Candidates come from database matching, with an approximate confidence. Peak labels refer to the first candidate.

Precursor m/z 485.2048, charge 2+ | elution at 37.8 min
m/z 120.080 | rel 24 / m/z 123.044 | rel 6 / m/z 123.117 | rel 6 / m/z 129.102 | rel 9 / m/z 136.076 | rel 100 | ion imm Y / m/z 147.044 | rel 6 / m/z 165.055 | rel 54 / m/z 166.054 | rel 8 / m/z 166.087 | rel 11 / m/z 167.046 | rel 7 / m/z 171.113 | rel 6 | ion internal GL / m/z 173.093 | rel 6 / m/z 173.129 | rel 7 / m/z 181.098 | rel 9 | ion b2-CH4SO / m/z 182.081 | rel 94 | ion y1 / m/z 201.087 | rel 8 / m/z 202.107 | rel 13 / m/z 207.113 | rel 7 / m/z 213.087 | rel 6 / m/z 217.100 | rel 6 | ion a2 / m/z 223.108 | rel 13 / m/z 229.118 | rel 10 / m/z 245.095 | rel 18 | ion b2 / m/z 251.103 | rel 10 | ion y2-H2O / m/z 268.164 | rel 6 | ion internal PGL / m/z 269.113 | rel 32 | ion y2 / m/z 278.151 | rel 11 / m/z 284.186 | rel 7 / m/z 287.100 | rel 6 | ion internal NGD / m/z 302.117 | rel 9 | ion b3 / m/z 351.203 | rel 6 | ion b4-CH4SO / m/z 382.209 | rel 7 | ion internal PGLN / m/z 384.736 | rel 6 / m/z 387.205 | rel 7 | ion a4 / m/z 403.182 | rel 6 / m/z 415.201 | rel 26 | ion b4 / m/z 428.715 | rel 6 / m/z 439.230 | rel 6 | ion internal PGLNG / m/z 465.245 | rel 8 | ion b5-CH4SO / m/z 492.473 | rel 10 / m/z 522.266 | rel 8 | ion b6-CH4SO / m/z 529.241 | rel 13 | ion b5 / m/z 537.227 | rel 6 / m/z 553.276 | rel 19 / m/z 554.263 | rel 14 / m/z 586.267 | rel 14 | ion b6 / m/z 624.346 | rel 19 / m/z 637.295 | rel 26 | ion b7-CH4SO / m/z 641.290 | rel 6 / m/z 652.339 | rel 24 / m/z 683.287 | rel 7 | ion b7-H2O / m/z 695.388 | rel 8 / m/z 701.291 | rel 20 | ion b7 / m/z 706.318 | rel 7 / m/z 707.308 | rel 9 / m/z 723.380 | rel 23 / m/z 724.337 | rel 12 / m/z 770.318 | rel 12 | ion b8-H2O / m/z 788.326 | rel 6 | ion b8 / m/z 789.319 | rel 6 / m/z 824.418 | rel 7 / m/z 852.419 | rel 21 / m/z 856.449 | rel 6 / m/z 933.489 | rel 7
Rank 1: M(ox)PGLNGDSY (confidence 98%)
Mods: oxidation on M1; Formula: C40H60N10O16S; Calculated monoisotopic mass: 968.3909 Da; Precursor mass error: +4.2 ppm; Neutral mass: 968.395 Da

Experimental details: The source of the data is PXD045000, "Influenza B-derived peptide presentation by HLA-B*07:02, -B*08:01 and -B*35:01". Sample species: Homo sapiens. Recorded for this sample: strain: C1R.B*35:01; material: B-lymphoblastoid cells; genotype: transfected with HLA-B*35:01; treatment: uninfected; extract: HLA class I peptides immunopurified with W6/32 antibody; fraction: pool 5. The spectra come from peptides that were not subjected to protease digestion. For these measurements the instrument was Q Exactive.